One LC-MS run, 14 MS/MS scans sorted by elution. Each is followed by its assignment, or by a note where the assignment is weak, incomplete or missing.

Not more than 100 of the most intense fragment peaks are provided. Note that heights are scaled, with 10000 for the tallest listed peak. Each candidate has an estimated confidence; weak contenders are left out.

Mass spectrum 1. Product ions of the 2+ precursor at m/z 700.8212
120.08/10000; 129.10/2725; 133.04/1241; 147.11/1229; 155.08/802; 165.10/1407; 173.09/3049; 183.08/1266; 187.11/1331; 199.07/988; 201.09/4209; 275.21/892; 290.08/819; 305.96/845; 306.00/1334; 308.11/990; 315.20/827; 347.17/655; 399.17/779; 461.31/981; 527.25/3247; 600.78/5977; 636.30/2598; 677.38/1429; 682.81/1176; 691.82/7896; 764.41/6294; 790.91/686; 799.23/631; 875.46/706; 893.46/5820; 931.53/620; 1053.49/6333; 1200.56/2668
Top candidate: EAFC(cam)ESSEK(cm)KK
Confidence in the match: low
Not ruled out: EAFC(cam)ESSEKK(cm)K (very low)
Interpreted peaks, taking the likeliest candidate: 120.08 Imm-F; 129.10 y1-H2O; 133.04 Imm-C(cam); 147.11 y1; 173.09 a2; 183.08 b2-H2O; 201.09 b2; 275.21 y2; 290.08 internal C(cam)E; 308.11 internal FC(cam); 315.20 internal K(cm)K; 461.31 y3; 527.25 y8++; 600.78 y9++; 636.30 y10++; 677.38 y5; 691.82 precursor-H2O++; 764.41 y6; 893.46 y7; 1053.49 y8; 1200.56 y9

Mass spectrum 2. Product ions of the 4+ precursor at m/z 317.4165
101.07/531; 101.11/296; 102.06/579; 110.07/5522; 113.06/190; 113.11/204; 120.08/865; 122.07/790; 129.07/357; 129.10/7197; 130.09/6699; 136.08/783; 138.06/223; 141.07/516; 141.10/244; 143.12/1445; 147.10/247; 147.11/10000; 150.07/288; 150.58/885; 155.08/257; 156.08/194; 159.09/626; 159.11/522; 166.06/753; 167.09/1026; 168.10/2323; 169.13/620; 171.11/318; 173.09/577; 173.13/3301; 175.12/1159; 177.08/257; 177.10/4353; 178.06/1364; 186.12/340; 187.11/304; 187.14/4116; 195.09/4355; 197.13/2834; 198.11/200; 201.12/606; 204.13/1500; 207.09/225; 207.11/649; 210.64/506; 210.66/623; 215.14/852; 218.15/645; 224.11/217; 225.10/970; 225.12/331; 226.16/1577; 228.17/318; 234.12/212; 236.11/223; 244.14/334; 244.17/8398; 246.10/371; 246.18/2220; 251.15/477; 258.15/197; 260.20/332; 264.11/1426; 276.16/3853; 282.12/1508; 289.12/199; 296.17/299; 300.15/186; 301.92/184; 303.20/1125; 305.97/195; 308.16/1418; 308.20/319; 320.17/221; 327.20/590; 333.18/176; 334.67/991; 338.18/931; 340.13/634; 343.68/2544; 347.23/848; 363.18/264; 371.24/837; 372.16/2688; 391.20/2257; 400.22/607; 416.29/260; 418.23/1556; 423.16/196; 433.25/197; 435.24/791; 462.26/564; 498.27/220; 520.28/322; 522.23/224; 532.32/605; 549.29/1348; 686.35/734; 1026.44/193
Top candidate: GHSVSIHSN(deam)TVK
Confidence in the match: very high
Interpreted peaks: 101.11 Imm-K; 110.07 Imm-H; 129.10 y1-H2O; 130.09 y1-NH3; 147.11 y1; 167.09 a2; 195.09 b2; 228.17 y2-H2O; 246.18 y2; 264.11 b3-H2O; 282.12 b3; 320.17 internal SIH-H2O; 334.67 y6-H2O++; 338.18 internal SIH; 340.13 internal HSN(deam); 343.68 y6++; 347.23 y3; 363.18 b4-H2O; 400.22 y7++; 462.26 y4; 549.29 y5; 686.35 y6

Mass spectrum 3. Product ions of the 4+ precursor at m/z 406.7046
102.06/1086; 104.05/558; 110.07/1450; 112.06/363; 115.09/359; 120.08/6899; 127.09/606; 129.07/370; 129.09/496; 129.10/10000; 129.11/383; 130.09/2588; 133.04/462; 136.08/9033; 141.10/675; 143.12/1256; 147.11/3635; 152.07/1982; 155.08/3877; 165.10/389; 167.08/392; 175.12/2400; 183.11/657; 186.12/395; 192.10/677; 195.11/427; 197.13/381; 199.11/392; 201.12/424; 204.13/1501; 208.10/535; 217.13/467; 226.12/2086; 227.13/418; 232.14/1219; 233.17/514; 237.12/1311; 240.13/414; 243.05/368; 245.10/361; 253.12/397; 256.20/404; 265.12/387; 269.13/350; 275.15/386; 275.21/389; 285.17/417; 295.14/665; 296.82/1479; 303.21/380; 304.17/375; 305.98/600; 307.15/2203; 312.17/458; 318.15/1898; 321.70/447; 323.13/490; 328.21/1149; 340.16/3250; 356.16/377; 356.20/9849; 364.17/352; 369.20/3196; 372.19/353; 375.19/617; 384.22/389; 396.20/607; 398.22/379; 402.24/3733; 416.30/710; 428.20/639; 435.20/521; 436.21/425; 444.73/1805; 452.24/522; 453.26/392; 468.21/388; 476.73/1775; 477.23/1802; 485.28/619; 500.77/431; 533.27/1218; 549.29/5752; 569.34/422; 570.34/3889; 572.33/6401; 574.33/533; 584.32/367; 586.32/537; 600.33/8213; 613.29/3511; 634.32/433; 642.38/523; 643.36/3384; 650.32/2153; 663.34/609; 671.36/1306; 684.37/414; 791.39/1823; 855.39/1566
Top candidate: RAGAPFAPGANPM(ox)HGR via the M+1 peak
Confidence in the match: very high
Interpreted peaks: 104.05 Imm-M; 110.07 Imm-H; 120.08 Imm-F; 129.11 a1; 175.12 y1; 226.12 internal GAP; 227.13 b5++; 232.14 y2; 275.15 y5-CH4SO++; 307.15 y5++; 318.15 y9+++; 328.21 a4; 340.16 internal PGAN; 356.20 b4; 364.17 y6++; 369.20 y3; 396.20 y8-CH4SO++; 428.20 y8++; 444.73 y9-CH4SO++; 452.24 y4-CH4SO; 453.26 b5; 468.21 y9-NH3++; 476.73 y9++; 477.23 y9++ isotope; 549.29 y5-CH4SO; 572.33 a6; 600.33 b6; 613.29 y5; 643.36 a7; 663.34 y6-CH4SO; 671.36 b7; 791.39 y8-CH4SO; 855.39 y8

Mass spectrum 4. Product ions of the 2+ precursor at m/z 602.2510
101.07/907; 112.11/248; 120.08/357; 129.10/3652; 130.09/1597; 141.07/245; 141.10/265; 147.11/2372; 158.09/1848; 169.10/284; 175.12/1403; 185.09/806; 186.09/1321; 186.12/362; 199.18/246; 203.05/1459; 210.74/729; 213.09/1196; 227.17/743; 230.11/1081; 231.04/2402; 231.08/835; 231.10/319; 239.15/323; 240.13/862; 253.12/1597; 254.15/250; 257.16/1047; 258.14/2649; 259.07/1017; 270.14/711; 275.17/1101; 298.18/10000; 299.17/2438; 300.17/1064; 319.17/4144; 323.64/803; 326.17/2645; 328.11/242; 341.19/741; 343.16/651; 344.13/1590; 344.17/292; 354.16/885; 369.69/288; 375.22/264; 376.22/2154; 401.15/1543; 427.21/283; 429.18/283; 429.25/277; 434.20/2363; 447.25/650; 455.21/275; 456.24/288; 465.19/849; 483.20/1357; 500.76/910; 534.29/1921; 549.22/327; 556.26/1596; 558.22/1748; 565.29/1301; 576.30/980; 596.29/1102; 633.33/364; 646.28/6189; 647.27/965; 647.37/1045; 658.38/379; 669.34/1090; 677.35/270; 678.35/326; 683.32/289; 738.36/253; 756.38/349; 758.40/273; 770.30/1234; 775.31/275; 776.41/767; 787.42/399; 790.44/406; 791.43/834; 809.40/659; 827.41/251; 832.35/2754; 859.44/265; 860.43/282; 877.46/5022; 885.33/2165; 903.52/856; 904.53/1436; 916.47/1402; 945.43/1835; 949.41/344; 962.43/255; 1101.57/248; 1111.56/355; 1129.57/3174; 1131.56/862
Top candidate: M(ox)E(-h2o)LGEPDDSGR
Confidence in the match: high
Interpreted peaks: 158.09 y1-NH3; 175.12 y1; 231.08 a2; 259.07 b2; 319.17 y3; 323.64 y6++; 328.11 internal PDD; 429.18 b4; 434.20 y4; 549.22 y5; 558.22 b5; 646.28 y6; 770.30 b7; 775.31 y7; 832.35 y8; 885.33 b8; 945.43 y9

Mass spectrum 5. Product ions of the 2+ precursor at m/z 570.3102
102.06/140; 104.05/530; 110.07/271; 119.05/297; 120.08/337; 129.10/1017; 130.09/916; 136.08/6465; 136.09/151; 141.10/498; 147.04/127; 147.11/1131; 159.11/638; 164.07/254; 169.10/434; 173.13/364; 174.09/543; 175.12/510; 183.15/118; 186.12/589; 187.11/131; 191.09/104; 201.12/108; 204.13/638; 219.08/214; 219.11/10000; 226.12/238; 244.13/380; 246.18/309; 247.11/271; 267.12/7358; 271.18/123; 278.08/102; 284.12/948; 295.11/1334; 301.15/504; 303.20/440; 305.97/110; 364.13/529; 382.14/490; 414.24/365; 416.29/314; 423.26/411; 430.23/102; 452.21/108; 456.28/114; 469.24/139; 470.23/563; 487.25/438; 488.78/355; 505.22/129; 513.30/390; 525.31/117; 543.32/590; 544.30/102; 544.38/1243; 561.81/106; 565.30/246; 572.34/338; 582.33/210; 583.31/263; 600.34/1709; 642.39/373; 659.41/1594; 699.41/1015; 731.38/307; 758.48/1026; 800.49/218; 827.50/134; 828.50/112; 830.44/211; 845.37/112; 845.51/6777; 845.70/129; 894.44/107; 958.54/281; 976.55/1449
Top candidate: YMSVDK(cam)IVK
Confidence in the match: low
Not ruled out: YMSVDKIVK(cam) (very low)
Interpreted peaks, taking the likeliest candidate: 104.05 Imm-M; 129.10 y1-H2O; 130.09 y1-NH3; 136.08 Imm-Y; 147.11 y1; 159.11 internal SV-CO; 169.10 internal SV-H2O; 187.11 internal SV; 246.18 y2; 267.12 a2; 295.11 b2; 301.15 internal DK(cam); 364.13 b3-H2O; 382.14 b3; 423.26 y7++; 488.78 y8++; 513.30 internal VDK(cam)I; 544.38 y4; 642.39 y5-NH3; 659.41 y5; 758.48 y6; 827.50 y7-H2O; 845.51 y7; 894.44 b7; 958.54 y8-H2O; 976.55 y8

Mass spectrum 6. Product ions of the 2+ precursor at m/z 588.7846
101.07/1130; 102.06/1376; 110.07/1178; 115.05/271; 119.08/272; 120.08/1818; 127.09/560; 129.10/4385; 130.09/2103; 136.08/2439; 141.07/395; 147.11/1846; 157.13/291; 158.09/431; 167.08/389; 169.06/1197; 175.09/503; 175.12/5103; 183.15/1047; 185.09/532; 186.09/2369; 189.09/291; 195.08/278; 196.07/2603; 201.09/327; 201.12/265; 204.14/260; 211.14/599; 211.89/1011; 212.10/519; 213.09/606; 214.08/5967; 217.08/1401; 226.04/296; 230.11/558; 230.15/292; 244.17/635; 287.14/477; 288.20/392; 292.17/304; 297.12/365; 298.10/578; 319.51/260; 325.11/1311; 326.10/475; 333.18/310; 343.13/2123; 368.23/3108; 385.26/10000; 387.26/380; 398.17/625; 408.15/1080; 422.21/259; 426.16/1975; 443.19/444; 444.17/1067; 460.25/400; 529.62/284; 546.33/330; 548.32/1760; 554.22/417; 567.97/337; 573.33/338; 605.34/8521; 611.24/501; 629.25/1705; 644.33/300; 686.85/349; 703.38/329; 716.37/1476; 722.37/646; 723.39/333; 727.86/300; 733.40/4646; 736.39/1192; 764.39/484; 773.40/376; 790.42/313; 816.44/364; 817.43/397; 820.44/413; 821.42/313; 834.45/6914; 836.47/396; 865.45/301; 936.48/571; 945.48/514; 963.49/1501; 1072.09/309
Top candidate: (fo)-NAETQGYPIR
Confidence in the match: high
Interpreted peaks: 101.07 Imm-Q; 102.06 Imm-E; 115.05 a1; 136.08 Imm-Y; 158.09 y1-NH3; 175.12 y1; 183.15 internal PI-CO; 186.09 a2; 196.07 b2-H2O; 201.09 internal AE; 211.14 internal PI; 212.10 internal TQ-H2O; 214.08 b2; 230.11 internal TQ; 287.14 internal TQG; 288.20 y2; 325.11 b3-H2O; 326.10 b3-NH3; 343.13 b3; 368.23 y3-NH3; 385.26 y3; 426.16 b4-H2O; 444.17 b4; 548.32 y4; 554.22 b5-H2O; 605.34 y5; 611.24 b6-H2O; 629.25 b6; 716.37 y6-NH3; 733.40 y6; 816.44 y7-H2O; 817.43 y7-NH3; 834.45 y7; 945.48 y8-H2O; 963.49 y8

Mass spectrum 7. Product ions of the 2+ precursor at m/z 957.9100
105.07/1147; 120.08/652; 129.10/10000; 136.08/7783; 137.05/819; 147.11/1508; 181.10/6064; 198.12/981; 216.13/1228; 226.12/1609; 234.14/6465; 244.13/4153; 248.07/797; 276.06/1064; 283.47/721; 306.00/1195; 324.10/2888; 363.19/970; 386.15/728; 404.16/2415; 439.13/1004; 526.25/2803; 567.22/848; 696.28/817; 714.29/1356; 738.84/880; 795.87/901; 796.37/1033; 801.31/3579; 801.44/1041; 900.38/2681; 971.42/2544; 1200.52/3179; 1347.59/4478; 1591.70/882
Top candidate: YC(cam)DKFTQAVC(cam)DYESK via the M+1 peak
Confidence in the match: very high
Interpreted peaks: 120.08 Imm-F; 129.10 y1-H2O; 136.08 Imm-Y; 147.11 y1; 216.13 y2-H2O; 234.14 y2; 244.13 internal DK; 248.07 internal C(cam)D-CO; 276.06 internal C(cam)D; 324.10 b2; 363.19 y3; 404.16 internal C(cam)DK; 439.13 b3; 526.25 y4; 567.22 b4; 696.28 b5-H2O; 714.29 b5; 795.87 y13++; 796.37 y13++ isotope; 801.31 y6; 900.38 y7; 971.42 y8; 1200.52 y10; 1347.59 y11

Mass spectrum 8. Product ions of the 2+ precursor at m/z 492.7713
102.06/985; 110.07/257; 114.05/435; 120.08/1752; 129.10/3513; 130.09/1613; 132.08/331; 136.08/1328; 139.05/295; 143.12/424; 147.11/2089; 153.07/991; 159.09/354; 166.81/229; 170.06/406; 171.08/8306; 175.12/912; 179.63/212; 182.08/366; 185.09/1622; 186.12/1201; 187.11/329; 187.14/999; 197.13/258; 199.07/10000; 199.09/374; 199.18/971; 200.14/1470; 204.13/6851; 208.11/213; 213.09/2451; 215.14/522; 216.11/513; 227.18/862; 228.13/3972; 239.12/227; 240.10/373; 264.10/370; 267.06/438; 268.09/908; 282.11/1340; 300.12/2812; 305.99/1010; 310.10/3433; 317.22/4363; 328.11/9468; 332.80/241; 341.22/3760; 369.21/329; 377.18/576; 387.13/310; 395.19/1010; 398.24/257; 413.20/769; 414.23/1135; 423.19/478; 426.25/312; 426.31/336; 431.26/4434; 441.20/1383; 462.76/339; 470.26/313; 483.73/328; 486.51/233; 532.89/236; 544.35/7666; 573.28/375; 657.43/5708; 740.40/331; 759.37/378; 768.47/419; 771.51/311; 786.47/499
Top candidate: (+26)-DGEILNIGK
Confidence in the match: high
Interpreted peaks: 102.06 Imm-E; 114.05 a1; 129.10 y1-H2O; 130.09 y1-NH3; 147.11 y1; 171.08 a2; 186.12 y2-H2O; 187.11 y2-NH3; 199.07 b2; 199.18 internal IL-CO; 200.14 internal LN-CO; 204.13 y2; 227.18 internal IL; 228.13 internal LN; 300.12 a3; 310.10 b3-H2O; 317.22 y3; 328.11 b3; 341.22 internal ILN; 398.24 internal LNIG; 414.23 y4-NH3; 423.19 b4-H2O; 431.26 y4; 441.20 b4; 470.26 internal EILN; 544.35 y5; 657.43 y6; 768.47 y7-H2O; 786.47 y7

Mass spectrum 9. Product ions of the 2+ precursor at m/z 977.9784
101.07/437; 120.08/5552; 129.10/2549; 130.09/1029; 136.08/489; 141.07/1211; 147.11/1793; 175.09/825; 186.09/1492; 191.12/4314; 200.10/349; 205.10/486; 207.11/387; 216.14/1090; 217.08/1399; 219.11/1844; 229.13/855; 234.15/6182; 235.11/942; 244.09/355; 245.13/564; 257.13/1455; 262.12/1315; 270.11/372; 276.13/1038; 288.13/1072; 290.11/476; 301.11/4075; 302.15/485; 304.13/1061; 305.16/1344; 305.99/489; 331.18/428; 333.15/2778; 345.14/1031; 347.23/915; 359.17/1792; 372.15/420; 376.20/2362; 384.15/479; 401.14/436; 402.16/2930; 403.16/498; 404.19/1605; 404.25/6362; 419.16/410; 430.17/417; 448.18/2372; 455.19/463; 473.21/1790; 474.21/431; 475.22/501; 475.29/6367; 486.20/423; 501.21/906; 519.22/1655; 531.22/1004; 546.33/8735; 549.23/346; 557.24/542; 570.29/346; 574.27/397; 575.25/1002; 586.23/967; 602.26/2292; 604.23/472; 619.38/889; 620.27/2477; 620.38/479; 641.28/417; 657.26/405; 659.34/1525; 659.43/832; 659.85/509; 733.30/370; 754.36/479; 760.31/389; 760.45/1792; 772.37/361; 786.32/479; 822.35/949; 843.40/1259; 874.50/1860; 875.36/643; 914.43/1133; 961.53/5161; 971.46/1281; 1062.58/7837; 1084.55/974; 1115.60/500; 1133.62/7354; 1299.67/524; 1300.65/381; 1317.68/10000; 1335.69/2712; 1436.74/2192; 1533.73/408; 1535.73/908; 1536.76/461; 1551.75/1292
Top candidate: AFGGADTW(ox)ATSNTIAAGISK
Confidence in the match: high
Interpreted peaks: 120.08 Imm-F; 129.10 y1-H2O; 130.09 y1-NH3; 147.11 y1; 186.09 internal GGA; 191.12 a2; 200.10 internal AAG; 205.10 internal FG; 216.14 y2-H2O; 217.08 internal DT; 219.11 b2; 234.15 y2; 244.09 internal GAD; 262.12 internal FGG; 276.13 b3; 301.11 internal GGAD; 304.13 internal TW(ox); 305.16 a4; 333.15 b4; 347.23 y3; 376.20 a5; 401.14 internal DTW(ox)-H2O; 404.19 b5; 404.25 y4; 419.16 internal DTW(ox); 475.29 y5; 501.21 b6-H2O; 519.22 b6; 546.33 y6; 602.26 b7-H2O; 620.27 b7; 760.45 y8; 822.35 b8; 874.50 y9; 961.53 y10; 1062.58 y11; 1115.60 y12-H2O; 1133.62 y12; 1317.68 y13-H2O; 1335.69 y13; 1436.74 y14; 1551.75 y15

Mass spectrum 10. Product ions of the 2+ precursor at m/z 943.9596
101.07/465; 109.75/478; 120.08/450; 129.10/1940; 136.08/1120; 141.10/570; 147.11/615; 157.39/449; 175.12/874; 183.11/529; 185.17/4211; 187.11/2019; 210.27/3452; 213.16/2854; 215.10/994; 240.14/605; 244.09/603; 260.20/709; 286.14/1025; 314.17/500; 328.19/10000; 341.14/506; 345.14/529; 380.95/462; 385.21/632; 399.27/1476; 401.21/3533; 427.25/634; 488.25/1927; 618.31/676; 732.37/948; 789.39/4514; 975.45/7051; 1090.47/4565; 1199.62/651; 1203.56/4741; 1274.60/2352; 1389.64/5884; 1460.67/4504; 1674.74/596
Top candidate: IVDVAN(deam)ALDGEGPFSPER
Confidence in the match: very high
Interpreted peaks: 120.08 Imm-F; 175.12 y1; 185.17 a2; 187.11 internal VD-CO; 213.16 b2; 215.10 internal VD; 244.09 internal GEG; 286.14 internal DVA; 314.17 internal VDV; 328.19 b3; 385.21 internal VDVA; 401.21 y3; 427.25 b4; 488.25 y4; 732.37 y6; 789.39 y7; 975.45 y9; 1090.47 y10; 1203.56 y11; 1274.60 y12; 1389.64 y13; 1460.67 y14; 1674.74 y16

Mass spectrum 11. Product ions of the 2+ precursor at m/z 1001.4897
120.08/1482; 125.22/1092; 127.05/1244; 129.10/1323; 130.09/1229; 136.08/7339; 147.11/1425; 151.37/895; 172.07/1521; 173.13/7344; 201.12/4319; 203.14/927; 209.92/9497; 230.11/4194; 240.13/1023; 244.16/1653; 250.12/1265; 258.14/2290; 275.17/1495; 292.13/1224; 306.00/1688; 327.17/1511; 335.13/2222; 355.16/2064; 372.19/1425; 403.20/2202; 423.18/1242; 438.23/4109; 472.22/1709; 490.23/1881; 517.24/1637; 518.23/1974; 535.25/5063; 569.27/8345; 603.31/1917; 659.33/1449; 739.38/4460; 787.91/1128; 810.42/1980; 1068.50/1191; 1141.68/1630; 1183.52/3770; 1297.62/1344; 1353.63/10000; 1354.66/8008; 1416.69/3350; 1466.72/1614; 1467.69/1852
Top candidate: SLGNYIGIDEEAGIMYQK via the M+1 peak
Confidence in the match: very high
Interpreted peaks: 129.10 y1-H2O; 130.09 y1-NH3; 136.08 Imm-Y; 147.11 y1; 172.07 internal GN; 173.13 a2; 201.12 b2; 240.13 b3-H2O; 258.14 b3; 275.17 y2; 292.13 internal YQ; 335.13 internal GNY; 355.16 b4-NH3; 372.19 b4; 438.23 y3; 517.24 b5-H2O; 518.23 b5-NH3; 535.25 b5; 569.27 y4; 739.38 y6; 810.42 y7; 1068.50 y9; 1183.52 y10; 1353.63 y12; 1466.72 y13

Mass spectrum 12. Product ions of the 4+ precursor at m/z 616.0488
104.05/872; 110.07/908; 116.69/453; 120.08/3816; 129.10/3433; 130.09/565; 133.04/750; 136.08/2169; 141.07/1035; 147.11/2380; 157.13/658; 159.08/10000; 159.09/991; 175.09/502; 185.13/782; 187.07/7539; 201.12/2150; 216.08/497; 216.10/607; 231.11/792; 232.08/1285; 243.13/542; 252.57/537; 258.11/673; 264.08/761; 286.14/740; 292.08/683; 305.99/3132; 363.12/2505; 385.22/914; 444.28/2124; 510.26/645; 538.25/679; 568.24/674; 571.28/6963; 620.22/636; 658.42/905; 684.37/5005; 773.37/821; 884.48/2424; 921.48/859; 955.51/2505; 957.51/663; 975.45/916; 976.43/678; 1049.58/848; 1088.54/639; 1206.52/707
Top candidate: DAAC(cam)MALATDKEDIASLLGETHK via the M+1 peak
Confidence in the match: high
Interpreted peaks: 104.05 Imm-M; 110.07 Imm-H; 129.10 y1-H2O; 130.09 y1-NH3; 133.04 Imm-C(cam); 147.11 y1; 157.13 internal AL-CO; 159.08 a2; 185.13 internal AL; 187.07 b2; 201.12 internal SL; 232.08 internal AC(cam); 258.11 b3; 264.08 internal C(cam)M-CO; 286.14 y5++; 292.08 internal C(cam)M; 363.12 internal AC(cam)M; 385.22 y3; 571.28 y5; 620.22 b6; 684.37 y6; 884.48 y8; 955.51 y9

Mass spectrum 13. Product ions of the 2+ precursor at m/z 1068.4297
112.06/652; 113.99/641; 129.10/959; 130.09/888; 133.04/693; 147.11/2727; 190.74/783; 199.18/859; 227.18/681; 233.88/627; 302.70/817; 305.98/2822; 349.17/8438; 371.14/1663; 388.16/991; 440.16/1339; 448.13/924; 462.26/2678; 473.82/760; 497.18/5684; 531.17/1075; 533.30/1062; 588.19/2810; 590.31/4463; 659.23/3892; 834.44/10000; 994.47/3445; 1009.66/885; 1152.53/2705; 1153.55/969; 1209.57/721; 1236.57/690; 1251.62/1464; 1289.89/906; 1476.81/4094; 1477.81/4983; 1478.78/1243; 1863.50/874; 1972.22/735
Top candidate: C(cam)LNC(cam)GAC(cam)M(ox)SAC(cam)PFGAISDK via the M+1 peak
Confidence in the match: moderate
Not ruled out: C(cam)INC(cam)GAC(cam)M(ox)SAC(cam)PFGAISDK via the M+1 peak (very low)
Interpreted peaks, taking the likeliest candidate: 129.10 y1-H2O; 130.09 y1-NH3; 133.04 a1; 147.11 y1; 349.17 y3; 371.14 b3-NH3; 388.16 b3; 462.26 y4; 531.17 b4-NH3; 533.30 y5; 588.19 b5-NH3; 590.31 y6; 659.23 b6-NH3; 834.44 y8; 994.47 y9; 1152.53 y11

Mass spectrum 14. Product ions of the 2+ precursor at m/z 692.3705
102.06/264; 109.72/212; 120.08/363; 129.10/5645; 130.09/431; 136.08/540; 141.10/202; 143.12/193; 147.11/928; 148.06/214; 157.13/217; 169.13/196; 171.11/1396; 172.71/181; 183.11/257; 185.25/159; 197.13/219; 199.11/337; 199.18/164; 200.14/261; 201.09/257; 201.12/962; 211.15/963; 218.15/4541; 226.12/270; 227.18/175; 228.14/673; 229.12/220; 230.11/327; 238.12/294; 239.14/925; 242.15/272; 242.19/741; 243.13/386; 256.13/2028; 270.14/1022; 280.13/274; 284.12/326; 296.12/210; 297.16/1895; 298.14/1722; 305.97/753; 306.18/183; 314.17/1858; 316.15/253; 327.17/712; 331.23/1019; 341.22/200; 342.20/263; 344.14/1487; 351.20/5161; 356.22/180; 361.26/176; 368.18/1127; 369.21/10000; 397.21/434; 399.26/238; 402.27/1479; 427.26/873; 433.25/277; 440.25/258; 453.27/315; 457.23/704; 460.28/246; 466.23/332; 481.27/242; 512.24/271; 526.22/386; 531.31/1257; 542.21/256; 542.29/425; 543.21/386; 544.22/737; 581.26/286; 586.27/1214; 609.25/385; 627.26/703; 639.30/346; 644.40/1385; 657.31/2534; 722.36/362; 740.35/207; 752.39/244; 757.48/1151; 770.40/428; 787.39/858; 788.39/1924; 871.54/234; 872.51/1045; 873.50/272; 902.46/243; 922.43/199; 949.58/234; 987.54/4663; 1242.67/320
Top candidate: LDS(-h2o)VDDLLEAIKA
Confidence in the match: low
Not ruled out: LD(-h2o)SVDDLLEAIKA (very low)
Interpreted peaks, taking the likeliest candidate: 102.06 Imm-E; 200.14 y2-H2O; 201.12 a2; 218.15 y2; 229.12 b2; 270.14 a3; 280.13 b3-H2O; 284.12 internal DS(-h2o)V; 298.14 b3; 314.17 internal LEA; 331.23 y3; 342.20 internal DLL; 344.14 internal DDL; 356.22 internal LLE; 369.21 a4; 397.21 b4; 402.27 y4; 427.26 internal LLEA; 457.23 internal DDLL; 512.24 b5; 531.31 y5; 609.25 b6-H2O; 627.26 b6; 644.40 y6; 740.35 b7; 757.48 y7; 872.51 y8; 987.54 y9

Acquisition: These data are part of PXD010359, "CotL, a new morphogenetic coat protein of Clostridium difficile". Sample from Clostridioides difficile 630. Sample details: strain: 630; material: spores; extract: total spore proteins, urea 8 M. enzyme=trypsin. Fragmentation: HCD; instrument: Q Exactive HF.